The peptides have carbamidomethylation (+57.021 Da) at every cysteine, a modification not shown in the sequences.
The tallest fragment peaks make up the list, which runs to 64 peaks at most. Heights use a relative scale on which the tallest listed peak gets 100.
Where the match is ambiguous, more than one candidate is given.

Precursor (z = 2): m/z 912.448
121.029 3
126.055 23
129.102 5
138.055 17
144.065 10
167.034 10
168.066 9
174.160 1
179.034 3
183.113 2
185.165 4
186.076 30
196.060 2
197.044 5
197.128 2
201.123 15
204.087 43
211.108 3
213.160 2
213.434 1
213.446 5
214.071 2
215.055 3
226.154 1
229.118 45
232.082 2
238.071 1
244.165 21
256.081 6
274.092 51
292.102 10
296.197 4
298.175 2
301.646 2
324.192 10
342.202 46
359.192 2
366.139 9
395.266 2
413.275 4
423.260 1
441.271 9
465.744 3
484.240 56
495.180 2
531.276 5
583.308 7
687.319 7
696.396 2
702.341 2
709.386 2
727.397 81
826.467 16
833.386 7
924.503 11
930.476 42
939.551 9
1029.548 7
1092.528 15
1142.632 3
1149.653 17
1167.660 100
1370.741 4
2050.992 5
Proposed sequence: EVIVPVT(+656.23)ADPK (90%)
Modified residues: O-linked sugar of composition HexNAc1Hex1NeuAc1 on T7 | Monoisotopic mass: 1822.8823 Da | Explained intensity: 77% | Bonds covered: 6 of 10 | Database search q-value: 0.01 | Order not shown by the fragments: E1-V2, P5-V6, T7-A8, P10-K11
Ions assigned:
y(1)-H2O 129.102
HexNAc fragment 138.055
HexNAc fragment 144.065
HexNAc-2H2O 168.066
internal VI-CO 185.165
HexNAc-H2O 186.076
internal VP 197.128
a(2) 201.123
HexNAc 204.087
b(2)-H2O 211.108
internal VI 213.160
y(2)-H2O 226.154
b(2) 229.118
y(2) 244.165
NeuAc-H2O 274.092
NeuAc 292.102
internal VPV 296.197
internal PVT 298.175
b(3)-H2O 324.192
b(3) 342.202
y(3) 359.192
HexHexNAc 366.139
a(4) 413.275
b(4)-H2O 423.260
b(4) 441.271
internal PVTAD 484.240
y(5) 531.276
y(7)-H2O 709.386
y(7) 727.397
y(8) 826.467
b(9) 924.503
y(9) 939.551
Y0 1167.660
Y1 1370.741

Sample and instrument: The biological material was derived from Xenopus laevis. Recorded for this sample: material: calvaria bone (frontoparietal); time: stage NF60 (metamorphic tadpole). Protease: trypsin. The data come from Q Exactive HF-X. Fragment m/z values are singly charged equivalents where a charge could be assigned, and as recorded otherwise.